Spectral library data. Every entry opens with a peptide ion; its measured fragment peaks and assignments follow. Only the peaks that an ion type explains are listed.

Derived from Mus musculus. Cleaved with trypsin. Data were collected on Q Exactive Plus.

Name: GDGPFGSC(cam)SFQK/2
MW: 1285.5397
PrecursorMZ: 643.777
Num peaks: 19
101.071 168 Q immonium
120.081 999 F immonium
127.087 348 int(GP-28)
129.102 536 y1-18
130.086 212 y1-17
147.113 370 y1
155.081 427 int(GP)
173.055 167 b2
257.160 130 y2-18
258.144 205 y2-17
275.170 148 y2
302.148 162 int(GPF)
422.238 123 y3
509.267 132 y4
529.242 229 y9(2+)
669.302 149 y5
756.332 333 y6
813.355 907 y7
960.417 517 y8
Match probability: 0.99